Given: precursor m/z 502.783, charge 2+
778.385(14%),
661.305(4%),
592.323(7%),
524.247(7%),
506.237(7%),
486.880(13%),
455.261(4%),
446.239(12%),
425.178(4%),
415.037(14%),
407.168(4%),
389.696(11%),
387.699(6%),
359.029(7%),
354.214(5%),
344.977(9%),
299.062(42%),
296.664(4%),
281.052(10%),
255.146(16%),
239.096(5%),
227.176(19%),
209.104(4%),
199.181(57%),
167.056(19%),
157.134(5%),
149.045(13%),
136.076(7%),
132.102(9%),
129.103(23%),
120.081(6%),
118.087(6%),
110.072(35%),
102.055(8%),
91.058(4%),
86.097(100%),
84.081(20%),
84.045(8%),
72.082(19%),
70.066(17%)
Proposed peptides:
1. LLADHTVHV - 0.99
Modifications: none
Formula: C45H73N13O13
Share of listed intensity explained: 54%
Backbone bonds with an ion: 7 of 8
Order not shown by the fragments: A3-D4
Explained peaks: immonium V = 72.08, immonium L/I = 86.10, immonium H = 110.07, y_1 = 118.09, a_2 = 199.18, b_2 = 227.18, y_2 = 255.15, y_5^2 = 296.66, y_3 = 354.21, y_7^2 = 389.70, internal ADHT = 425.18, y_8^2 = 446.24, y_4 = 455.26, y_5 = 592.32, y_7 = 778.39

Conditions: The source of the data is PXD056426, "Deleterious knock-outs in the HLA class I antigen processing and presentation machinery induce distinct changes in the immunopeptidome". Organism of origin: Homo sapiens. The sample: strain: HAP1; material: cultured cells; extract: HLA class I immunopeptides (W6/32 immunoprecipitation). No protease was used to prepare these peptides. Note that the data were acquired on Q Exactive HF with HCD fragmentation.